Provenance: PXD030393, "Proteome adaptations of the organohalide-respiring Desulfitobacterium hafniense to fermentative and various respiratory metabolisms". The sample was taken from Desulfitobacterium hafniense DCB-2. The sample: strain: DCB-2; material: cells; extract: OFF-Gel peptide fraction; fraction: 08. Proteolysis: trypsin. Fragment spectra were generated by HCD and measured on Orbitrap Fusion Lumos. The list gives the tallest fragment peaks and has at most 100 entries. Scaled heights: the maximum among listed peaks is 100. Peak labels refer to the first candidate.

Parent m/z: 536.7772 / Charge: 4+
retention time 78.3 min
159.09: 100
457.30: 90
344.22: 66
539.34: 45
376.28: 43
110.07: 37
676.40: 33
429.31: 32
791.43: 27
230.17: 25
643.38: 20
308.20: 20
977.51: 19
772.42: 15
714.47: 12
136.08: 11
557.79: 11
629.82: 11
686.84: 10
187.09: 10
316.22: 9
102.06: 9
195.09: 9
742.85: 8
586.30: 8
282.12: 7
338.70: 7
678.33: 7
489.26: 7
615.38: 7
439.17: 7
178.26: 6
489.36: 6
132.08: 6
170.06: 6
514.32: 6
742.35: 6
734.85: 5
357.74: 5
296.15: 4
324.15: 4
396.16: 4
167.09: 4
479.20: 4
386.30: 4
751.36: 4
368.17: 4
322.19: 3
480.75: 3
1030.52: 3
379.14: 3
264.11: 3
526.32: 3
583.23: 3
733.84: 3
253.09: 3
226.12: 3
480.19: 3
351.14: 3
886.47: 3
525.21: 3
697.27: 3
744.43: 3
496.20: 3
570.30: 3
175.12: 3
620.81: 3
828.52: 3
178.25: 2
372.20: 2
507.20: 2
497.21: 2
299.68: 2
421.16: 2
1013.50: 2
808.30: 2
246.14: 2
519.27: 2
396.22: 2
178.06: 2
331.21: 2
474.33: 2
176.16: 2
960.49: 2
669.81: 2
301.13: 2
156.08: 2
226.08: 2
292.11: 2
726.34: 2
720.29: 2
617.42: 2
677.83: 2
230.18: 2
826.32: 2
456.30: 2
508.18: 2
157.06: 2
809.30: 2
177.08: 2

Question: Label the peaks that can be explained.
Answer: 102.06 -> immonium E; 110.07 -> immonium H; 136.08 -> immonium Y; 159.09 -> immonium W; 167.09 -> internal GH-CO; 195.09 -> internal GH; 230.17 -> tag ion; 253.09 -> internal DH; 264.11 -> internal SGH-H2O; 282.12 -> internal SGH; 296.15 -> internal HW-CO; 301.13 -> internal HY; 316.22 -> a1; 324.15 -> internal HW; 338.70 -> y3^2+; 344.22 -> b1; 372.20 -> y6^3+; 376.28 -> y1; 396.16 -> internal NSGH; 396.22 -> y4^2+; 429.31 -> a2; 439.17 -> internal HWD; 457.30 -> b2; 480.75 -> y5-NH3^2+; 489.26 -> y5^2+; 496.20 -> internal GHWD; 539.34 -> y2; 557.79 -> y6^2+; 586.30 -> y7^2+; 615.38 -> a3; 620.81 -> y8-H2O^2+; 629.82 -> y8^2+; 643.38 -> b3; 676.40 -> y3; 677.83 -> y9-H2O^2+; 678.33 -> y9-NH3^2+; 686.84 -> y9^2+; 726.34 -> b10-NH3^2+; 734.85 -> b10^2+; 742.35 -> y10-H2O^2+; 742.85 -> y10-NH3^2+; 744.43 -> a4; 751.36 -> y10^2+; 772.42 -> b4; 791.43 -> y4; 886.47 -> b5; 960.49 -> y5-NH3; 977.51 -> y5; 1013.50 -> b7-NH3; 1030.52 -> b7

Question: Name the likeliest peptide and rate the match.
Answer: [TMT6plex]-NLWENSGHWDHYK[TMT6plex], secure

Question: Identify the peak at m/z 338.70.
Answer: m/z 338.70 is y3^2+: the last 3 residues (HYK), charge 2+.

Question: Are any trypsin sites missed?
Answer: There are none.